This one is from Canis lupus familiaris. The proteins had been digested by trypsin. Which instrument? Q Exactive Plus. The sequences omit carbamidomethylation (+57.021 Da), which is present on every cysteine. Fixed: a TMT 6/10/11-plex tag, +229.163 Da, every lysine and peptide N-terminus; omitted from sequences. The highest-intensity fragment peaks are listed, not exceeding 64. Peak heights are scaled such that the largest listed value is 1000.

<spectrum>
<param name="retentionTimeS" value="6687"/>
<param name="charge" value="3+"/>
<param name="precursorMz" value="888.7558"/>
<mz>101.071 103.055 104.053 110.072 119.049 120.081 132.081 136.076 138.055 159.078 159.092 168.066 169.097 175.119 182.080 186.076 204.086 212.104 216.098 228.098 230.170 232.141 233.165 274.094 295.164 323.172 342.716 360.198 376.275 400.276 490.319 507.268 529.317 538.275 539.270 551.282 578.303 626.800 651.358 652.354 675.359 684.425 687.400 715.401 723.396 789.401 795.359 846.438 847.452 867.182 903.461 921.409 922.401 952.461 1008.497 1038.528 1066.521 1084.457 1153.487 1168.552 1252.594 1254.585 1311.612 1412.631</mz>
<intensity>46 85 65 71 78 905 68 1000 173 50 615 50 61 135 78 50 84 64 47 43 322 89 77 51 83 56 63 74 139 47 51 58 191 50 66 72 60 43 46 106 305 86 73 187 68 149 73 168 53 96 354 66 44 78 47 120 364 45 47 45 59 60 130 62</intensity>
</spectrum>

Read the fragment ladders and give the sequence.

Precursor m/z = 888.7558, charge = 3+, neutral mass = 2663.246 Da.

Reading from the C-terminal end, the y series starts at water plus a proton (19.018):
y1 175.119: +156.101 = R
y2 232.141: +57.022 = G
y3 360.198: +128.057 = Q
y4 507.268: +147.070 = F
y5 578.303: +71.035 = A
y6 675.359: +97.056 = P
y7 789.401: +114.042 = N
y8 952.461: +163.060 = Y
y ion 1254.585: +302.124 = residues left unassigned
y ion 1311.612: +57.027 = G
How far from the last y ion to MH+? 1352.64 = residues left unassigned

b ladder (N-terminus first), start = proton (1.007):
b2 400.276: +399.269 = possibly A + V, or G + L/I, after taking off the terminal +229.16
b3 529.317: +129.041 = E
b4 715.401: +186.084 = W
b5 846.438: +131.037 = M
b6 903.461: +57.023 = G
b7 1066.521: +163.060 = Y
b8 1252.594: +186.073 = W

Between the cleavages of b 1252.594 and y 1311.612, by the precursor mass: 101.05 = T

Combined: <gap 399.269>EWMGYWTG<gap 302.124>YNPAFQGR. These steps give only the mass of each gap.

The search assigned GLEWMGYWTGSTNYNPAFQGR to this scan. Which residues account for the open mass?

(+229.16)-GL weighs 399.268, for the gap of 399.269.
STN weighs 302.123, for the gap of 302.124.
Total: 2663.243 Da calculated, 2663.246 Da from the precursor.

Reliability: 0.98
Fragment assignments: y1 +R at 175.12, y2 +G at 232.14, y3 +Q at 360.20, y4 +F at 507.27, y5 +A at 578.30, y6 +P at 675.36, y7 +N at 789.40, y8 +Y at 952.46, y11 +STN at 1254.59, y12 +G at 1311.61, b2 +GL at 400.28, b3 +E at 529.32, b4 +W at 715.40, b5 +M at 846.44, b6 +G at 903.46, b7 +Y at 1066.52, b8 +W at 1252.59, a4 at 687.40, a7 at 1038.53, int TG at 159.08, int PA at 169.10, int NP at 212.10, int TN at 216.10, immonium Q at 101.07, immonium M at 104.05, immonium F at 120.08, immonium Y at 136.08, immonium W at 159.09, tag ion at 230.17